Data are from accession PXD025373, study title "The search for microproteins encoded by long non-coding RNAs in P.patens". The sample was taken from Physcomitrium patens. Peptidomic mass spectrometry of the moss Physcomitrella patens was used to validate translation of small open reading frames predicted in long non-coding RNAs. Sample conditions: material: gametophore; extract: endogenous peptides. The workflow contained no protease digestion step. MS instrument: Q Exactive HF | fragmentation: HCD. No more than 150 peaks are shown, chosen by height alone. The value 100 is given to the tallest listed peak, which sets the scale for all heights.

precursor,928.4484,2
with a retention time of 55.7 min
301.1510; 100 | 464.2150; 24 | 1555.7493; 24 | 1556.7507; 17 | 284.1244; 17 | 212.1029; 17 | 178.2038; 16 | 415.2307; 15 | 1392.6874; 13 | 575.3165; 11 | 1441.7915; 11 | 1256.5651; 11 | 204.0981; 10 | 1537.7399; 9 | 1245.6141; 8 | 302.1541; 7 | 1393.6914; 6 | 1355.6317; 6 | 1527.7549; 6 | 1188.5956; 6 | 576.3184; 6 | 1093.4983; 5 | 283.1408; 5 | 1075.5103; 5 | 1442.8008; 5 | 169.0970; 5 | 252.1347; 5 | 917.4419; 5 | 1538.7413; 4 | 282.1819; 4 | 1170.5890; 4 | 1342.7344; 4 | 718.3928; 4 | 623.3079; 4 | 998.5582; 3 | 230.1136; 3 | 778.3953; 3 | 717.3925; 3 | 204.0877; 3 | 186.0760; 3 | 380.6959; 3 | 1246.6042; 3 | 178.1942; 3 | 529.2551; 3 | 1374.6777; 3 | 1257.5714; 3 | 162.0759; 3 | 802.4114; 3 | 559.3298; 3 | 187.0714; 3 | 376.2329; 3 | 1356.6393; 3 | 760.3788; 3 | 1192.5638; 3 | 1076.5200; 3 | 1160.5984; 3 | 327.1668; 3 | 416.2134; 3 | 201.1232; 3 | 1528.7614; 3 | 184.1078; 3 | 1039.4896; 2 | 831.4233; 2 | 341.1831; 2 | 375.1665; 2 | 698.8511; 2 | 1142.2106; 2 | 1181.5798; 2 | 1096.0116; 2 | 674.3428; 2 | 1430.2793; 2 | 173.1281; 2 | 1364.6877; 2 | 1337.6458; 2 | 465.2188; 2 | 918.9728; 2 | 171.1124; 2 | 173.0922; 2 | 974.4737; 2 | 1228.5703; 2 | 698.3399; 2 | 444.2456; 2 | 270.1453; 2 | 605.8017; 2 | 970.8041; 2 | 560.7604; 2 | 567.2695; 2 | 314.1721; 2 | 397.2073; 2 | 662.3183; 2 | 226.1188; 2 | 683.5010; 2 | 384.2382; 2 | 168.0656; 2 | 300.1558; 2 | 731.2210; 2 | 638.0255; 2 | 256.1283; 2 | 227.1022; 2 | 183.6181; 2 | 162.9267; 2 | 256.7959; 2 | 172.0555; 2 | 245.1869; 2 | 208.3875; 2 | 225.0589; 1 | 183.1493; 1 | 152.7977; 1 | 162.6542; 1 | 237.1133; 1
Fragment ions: 204.0981 y2 +NA; 301.1510 y3 +P; 464.2150 y4 +Y; 201.1232 b2 +VT; 559.3298 b5 +VKM; 802.4114 b8 +GAD; 917.4419 b9 +D; 1075.5103 b11 +GT; 1188.5956 b12 +L; 1245.6141 b13 +G; 623.3079 b13²⁺; 1392.6874 b14 +F; 1555.7493 b15 +Y; 187.0714 y2-NH3; 283.1408 y3-H2O; 284.1244 y3-NH3; 282.1819 b3-H2O; 529.2551 b11-H2O²⁺; 1170.5890 b12-H2O; 1374.6777 b14-H2O; 1537.7399 b15-H2O; 173.1281 a2; 1160.5984 a12; 1364.6877 a14; 1527.7549 a15; 171.1124 internal LG; 184.1078 internal PN-CO; 212.1029 internal PN; 375.1665 internal YPN; 302.1541 y3 13C; 465.2188 y4 13C; 1076.5200 b11 13C; 1393.6914 b14 13C; 1528.7614 a15 13C; 1538.7413 b15-H2O 13C; 1556.7507 b15 13C
Candidate: VTVKMGADDGTLGFYPNA
Confidence: high
Error: +0.0 ppm | Source protein: Plastocyanin (LOC112274486, A9RT82) | Protein positions: 71-88 | Organism: Physcomitrium patens | Stretches of unproven order: V1-T2, V3-M5, G6-D8, G10-T11, N17-A18